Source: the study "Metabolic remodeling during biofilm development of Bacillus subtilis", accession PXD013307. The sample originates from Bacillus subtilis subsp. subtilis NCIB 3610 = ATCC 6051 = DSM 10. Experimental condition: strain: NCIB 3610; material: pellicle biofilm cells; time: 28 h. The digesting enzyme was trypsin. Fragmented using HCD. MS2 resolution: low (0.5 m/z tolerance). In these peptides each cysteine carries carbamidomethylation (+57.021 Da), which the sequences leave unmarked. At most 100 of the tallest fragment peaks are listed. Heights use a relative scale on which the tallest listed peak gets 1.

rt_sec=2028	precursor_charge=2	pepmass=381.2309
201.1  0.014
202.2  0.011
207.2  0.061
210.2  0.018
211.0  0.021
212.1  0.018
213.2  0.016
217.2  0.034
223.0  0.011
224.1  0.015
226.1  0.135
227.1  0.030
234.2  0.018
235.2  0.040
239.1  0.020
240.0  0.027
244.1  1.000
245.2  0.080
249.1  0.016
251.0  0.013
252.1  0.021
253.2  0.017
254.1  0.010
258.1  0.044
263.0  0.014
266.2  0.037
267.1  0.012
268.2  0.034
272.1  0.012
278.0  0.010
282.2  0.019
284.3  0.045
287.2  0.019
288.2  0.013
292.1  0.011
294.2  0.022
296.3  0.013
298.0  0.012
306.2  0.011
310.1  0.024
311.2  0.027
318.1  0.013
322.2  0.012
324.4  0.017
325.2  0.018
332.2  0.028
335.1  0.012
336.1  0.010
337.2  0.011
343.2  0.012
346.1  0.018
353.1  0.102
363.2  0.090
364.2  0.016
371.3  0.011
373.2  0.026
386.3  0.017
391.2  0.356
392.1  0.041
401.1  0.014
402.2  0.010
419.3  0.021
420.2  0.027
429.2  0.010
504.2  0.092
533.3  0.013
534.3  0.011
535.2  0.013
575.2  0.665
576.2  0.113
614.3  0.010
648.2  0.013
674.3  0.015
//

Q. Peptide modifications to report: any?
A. No, none.

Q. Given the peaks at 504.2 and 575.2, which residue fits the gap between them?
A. Here the gap is 71.0, a match for alanine (A) with its residue mass of 71.0.

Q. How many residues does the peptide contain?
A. Length: 7 residues.

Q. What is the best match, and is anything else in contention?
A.
1. SVAIFPK (prob. 95%)

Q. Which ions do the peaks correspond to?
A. y2 at 244.1 | y3 at 391.2 | y4 at 504.2 | y5 at 575.2 | b3 at 258.1 | y2-H2O at 226.1 | y3-H2O at 373.2 | b3-H2O at 240.0 | b4-H2O at 353.1 | y3 13C at 392.1 | y5 13C at 576.2

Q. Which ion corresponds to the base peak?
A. m/z 244.1: y2, the last 2 residues (PK), charge 1+.

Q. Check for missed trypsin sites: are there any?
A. No missed sites.

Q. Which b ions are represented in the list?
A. b3.